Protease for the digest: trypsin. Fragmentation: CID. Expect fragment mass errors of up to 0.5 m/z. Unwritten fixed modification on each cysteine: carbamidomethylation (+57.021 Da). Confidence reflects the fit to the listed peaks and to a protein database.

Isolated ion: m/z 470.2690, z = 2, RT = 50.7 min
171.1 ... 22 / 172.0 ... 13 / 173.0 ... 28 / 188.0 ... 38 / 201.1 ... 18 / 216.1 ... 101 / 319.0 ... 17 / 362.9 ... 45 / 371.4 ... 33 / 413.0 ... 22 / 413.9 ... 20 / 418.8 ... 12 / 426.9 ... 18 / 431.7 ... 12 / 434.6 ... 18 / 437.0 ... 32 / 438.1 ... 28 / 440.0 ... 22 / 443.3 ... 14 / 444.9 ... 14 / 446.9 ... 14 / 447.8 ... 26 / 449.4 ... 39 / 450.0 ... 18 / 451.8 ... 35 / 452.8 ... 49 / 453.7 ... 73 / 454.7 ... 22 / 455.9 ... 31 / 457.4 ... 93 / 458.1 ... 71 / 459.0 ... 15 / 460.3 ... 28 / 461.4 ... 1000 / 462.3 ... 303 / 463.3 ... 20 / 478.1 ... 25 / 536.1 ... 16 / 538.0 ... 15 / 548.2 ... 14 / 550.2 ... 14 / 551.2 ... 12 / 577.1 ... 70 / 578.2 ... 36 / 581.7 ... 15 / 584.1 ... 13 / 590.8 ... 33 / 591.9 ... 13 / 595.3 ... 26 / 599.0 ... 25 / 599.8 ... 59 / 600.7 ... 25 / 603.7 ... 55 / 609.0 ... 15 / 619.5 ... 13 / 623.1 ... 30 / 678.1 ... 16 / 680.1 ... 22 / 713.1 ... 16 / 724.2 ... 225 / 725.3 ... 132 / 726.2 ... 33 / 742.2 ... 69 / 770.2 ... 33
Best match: NTFVFLAK
Estimated probability: 95%
Mods: none; Explained intensity: 49%; Order not fixed by the main ion series: N1-T2, F5-K8
Assignments:
478.1: y4
577.1: y5 +V
724.2: y6 +F
216.1: b2 +NT
362.9: b3 +F
188.0: a2
461.4: prec-H2O^2+
578.2: y5 M+1
725.3: y6 M+1